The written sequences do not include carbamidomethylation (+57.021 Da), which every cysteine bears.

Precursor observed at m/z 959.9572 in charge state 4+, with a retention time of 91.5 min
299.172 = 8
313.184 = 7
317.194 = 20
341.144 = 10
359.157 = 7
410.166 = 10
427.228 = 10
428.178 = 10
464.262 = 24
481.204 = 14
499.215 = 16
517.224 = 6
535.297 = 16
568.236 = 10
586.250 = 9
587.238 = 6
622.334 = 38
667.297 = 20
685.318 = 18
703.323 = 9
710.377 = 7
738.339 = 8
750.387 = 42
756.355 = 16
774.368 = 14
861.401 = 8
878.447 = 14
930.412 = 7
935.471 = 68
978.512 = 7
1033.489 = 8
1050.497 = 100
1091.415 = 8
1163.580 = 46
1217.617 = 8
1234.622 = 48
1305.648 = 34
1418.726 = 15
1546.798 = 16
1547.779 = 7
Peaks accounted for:
y3 317.194
y4 464.262
y5 535.297
y6 622.334
y7 750.387
y8 878.447
y9 935.471
y10 1050.497
y11 1163.580
y12 1234.622
y13 1305.648
y14 1418.726
y15 1546.798
b3 359.157
b5 517.224
b7 703.323
b8 774.368
b9 861.401
y10-17 1033.489
y19-17^2 978.512
b3-18 341.144
b4-18 428.178
b5-18 499.215
b6-18 586.250
b6-17 587.238
b7-18 685.318
b8-18 756.355
b10-18 930.412
int QGI 299.172
int QQGI 427.228
Likeliest peptide: ETQSASVASSGSGEGSDQQAQQGIQLAALDGQQSAFAAR
Probability: 0.90
Not ruled out: none in contention
Calculated mass: 3835.7845 Da
Bonds covered: 18 of 38
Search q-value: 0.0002
Source protein: WAP domain-containing protein (RvY_12668-1, A0A1D1VKA0)
Residues: 543-581
Neutral mass: 3835.800 Da

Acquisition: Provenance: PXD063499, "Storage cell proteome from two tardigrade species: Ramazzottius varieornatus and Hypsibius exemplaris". The study's record names Ramazzottius varieornatus and Hypsibius exemplaris. Digestion protease: trypsin. Spectra were recorded on Orbitrap Exploris 480 using HCD fragmentation.